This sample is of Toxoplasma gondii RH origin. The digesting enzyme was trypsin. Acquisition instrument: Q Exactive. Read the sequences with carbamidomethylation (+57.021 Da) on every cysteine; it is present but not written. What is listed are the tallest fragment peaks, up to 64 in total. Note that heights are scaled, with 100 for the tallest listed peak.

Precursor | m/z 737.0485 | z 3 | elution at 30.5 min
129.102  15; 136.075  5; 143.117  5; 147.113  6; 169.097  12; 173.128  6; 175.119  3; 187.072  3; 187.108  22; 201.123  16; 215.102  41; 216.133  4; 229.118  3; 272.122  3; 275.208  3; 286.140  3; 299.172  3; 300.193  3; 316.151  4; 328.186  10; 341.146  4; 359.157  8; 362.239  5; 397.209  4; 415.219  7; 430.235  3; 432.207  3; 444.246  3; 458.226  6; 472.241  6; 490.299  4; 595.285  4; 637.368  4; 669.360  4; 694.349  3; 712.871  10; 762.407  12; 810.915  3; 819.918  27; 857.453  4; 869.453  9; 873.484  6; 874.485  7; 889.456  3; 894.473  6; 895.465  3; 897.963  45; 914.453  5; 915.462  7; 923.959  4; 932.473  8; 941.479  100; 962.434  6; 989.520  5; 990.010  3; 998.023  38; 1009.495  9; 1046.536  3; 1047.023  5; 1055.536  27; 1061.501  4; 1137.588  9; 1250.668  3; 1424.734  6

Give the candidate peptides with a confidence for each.
VDISGVDVSSIKDEQFGASKK
Conf.: 0.99

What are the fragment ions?
y1-H2O+ 129.102, y1+ 147.113, int. IS-CO 173.128, a2+ 187.108, int. IS 201.123, b2+ 215.102, int. SK 216.133, int. DI 229.118, int. GVD 272.122, y2+ 275.208, a3+ 300.193, int. DIS 316.151, b3+ 328.186, int. SGVD 359.157, y3+ 362.239, b4-H2O+ 397.209, b4+ 415.219, a5+ 444.246, b5+ 472.241, y5+ 490.299, y6+ 637.368, y12++ 669.360, y13++ 712.871, y14++ 762.407, y15-H2O++ 810.915, y15++ 819.918, y16++ 869.453, y17-NH3++ 889.456, y8+ 894.473, y17++ 897.963, y18-H2O++ 932.473, y18++ 941.479, y19++ 998.023, y9+ 1009.495, y20-H2O++ 1046.536, y20-NH3++ 1047.023, y20++ 1055.536, y10+ 1137.588, y11+ 1250.668, y13+ 1424.734

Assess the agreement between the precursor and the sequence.
The calculated m/z equals 737.0497; accordingly, the error equals -1.7 ppm.

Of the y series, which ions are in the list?
y1, y2, y3, y5, y6, y8, y9, y10, y11, y12, y13, y14, y15, y16, y17, y18, y19 and y20.

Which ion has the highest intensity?
m/z 941.479 is labelled y18++, which refers to the last 18 residues (SGVDVSSIKDEQFGASKK), charge 2+.

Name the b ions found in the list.
b2, b3, b4 and b5.